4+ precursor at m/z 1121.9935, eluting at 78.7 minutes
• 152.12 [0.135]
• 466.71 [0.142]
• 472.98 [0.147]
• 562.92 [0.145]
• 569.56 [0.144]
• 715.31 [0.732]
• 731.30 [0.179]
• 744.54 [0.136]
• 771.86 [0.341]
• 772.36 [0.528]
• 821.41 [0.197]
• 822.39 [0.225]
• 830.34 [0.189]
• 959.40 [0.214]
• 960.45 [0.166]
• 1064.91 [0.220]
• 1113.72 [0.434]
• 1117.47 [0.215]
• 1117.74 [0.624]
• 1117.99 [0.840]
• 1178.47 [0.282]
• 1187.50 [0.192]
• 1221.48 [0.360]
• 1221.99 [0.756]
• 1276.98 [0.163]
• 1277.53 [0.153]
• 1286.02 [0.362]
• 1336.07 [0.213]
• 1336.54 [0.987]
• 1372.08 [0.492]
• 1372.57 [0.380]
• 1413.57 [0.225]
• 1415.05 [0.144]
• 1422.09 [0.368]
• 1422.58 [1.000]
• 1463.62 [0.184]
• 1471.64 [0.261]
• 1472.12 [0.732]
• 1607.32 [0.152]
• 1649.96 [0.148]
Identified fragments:
960.45: y7
1064.91: y17^2
1178.47: y19^2 +NI
1221.99: y20^2 +S
1286.02: y21^2 +Q
1336.54: y22^2 +T
1372.08: y23^2 +A
1422.58: y24^2 +T
1472.12: y25^2 +V
731.30: b6
959.40: b8 +VE
1187.50: b10 +LD
715.31: b12^2 +NQ
771.86: b13^2 +I
1277.53: y21-NH3^2
1413.57: y24-H2O^2
1463.62: y25-NH3^2
1117.47: prec-H2O^4
1117.74: prec-NH3^4
772.36: b13^2 M+1
1117.99: prec-NH3^4 M+1
Top candidate: KC[Carbamidomethyl]DPTEVELDNQIVTATQSNIC[Carbamidomethyl]DEDSATETC[Carbamidomethyl]YTYDRN[Deamidated]K (confidence 0.90)
Modifications: carbamidomethylation on C2, carbamidomethylation on C22, carbamidomethylation on C31 and deamidation on N37
Elemental formula: C182H286N50O76S3
Calculated monoisotopic mass: 4483.9214 Da
Intensity explained: 70%

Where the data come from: Source species: Homo sapiens. Enzyme used for proteolysis: trypsin. Precursor fragmentation: HCD.